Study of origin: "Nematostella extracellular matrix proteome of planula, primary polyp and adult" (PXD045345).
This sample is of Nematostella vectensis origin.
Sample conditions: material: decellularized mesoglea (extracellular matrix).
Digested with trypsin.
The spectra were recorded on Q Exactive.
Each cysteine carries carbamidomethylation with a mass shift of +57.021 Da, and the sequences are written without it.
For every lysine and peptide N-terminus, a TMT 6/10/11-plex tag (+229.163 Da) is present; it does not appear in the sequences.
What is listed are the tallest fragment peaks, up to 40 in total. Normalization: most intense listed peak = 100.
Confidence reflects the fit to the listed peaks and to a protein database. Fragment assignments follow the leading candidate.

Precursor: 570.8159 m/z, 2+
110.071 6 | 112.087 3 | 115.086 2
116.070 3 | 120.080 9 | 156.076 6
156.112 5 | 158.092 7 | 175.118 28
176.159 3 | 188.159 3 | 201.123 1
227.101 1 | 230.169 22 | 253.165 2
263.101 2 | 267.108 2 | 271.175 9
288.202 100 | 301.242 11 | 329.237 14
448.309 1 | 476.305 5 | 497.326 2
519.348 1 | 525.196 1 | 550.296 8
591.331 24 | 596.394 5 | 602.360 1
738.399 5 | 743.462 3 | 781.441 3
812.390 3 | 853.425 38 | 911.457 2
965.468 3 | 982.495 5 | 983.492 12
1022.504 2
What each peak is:
| m/z | ion |
|---|---|
| 112.087 | R-NH3 immonium |
| 120.080 | F immonium |
| 158.092 | y1-NH3 |
| 175.118 | y1 |
| 230.169 | intact tag |
| 263.101 | internal FD |
| 271.175 | y2-NH3 |
| 288.202 | y2 |
| 301.242 | a1 |
| 329.237 | b1 |
| 448.309 | a2 |
| 476.305 | b2 |
| 525.196 | internal FDFD |
| 550.296 | y4 |
| 591.331 | b3 |
| 738.399 | b4 |
| 812.390 | y6 |
| 853.425 | b5 |
First choice: VFDFDLR, probability 99%
PTMs: only the fixed ones
Share of listed intensity explained: 80%
Cleavages seen: 6 of 6
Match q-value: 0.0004
Organism: Nematostella vectensis
Observed mass: 1139.617 Da